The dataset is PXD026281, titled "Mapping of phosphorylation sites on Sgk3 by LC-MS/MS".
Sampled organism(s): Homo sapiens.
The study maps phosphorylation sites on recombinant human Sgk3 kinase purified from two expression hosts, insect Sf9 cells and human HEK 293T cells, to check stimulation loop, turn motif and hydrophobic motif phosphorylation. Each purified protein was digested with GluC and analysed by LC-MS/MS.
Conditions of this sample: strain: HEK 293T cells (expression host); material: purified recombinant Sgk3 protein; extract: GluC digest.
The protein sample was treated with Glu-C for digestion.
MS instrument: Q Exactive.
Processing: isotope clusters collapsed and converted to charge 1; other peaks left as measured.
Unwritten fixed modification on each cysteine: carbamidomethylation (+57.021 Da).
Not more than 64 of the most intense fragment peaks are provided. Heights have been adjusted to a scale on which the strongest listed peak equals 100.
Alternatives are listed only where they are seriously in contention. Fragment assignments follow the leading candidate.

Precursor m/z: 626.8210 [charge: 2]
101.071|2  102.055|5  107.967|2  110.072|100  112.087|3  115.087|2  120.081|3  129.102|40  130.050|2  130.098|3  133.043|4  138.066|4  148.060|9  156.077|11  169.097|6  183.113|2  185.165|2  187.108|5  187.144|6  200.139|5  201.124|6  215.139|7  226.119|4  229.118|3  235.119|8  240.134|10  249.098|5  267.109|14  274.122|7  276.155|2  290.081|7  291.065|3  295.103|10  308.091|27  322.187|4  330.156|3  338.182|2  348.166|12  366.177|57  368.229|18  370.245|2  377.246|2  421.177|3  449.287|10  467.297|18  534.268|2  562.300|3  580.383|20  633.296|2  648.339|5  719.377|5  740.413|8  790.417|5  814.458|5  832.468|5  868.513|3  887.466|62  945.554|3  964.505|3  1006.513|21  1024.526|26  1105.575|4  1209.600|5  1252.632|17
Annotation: 110.072 -> imm H; 887.466 -> y8; 366.177 -> b3; 308.091 -> y2; 1024.526 -> y9; 1006.513 -> y9-H2O; 580.383 -> internal PAAKVL; 368.229 -> internal PAAK; 467.297 -> internal PAAKV; 1252.632 -> p; 267.109 -> internal EH; 348.166 -> b3-H2O; 240.134 -> internal PAA; 148.060 -> y1; 235.119 -> internal HP; 290.081 -> y2-H2O; 274.122 -> internal LC; 201.124 -> a2; 169.097 -> internal PA; 790.417 -> y7; 200.139 -> internal AK; 102.055 -> imm E; 249.098 -> internal EH-H2O; 648.339 -> y5; 832.468 -> b8; 719.377 -> y6; 814.458 -> b8-H2O; 133.043 -> imm C(cam); 1105.575 -> b10; 229.118 -> b2; 945.554 -> b9; 421.177 -> y3; 534.268 -> b5; 370.245 -> internal AAKV; 130.050 -> y1-H2O; 338.182 -> a3
Possible identities: {"VEHPAAKVLCE": "99%"}
PTMs: only the fixed ones
Calculated mass: 1251.6282 Da
Error: -0.6 ppm
Share of listed intensity explained: 77%
Bond coverage: 8 of 10
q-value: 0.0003
Protein: T-complex protein 1 subunit alpha (TCP1, P17987)
Order taken from the database: V1-E2, K7-V8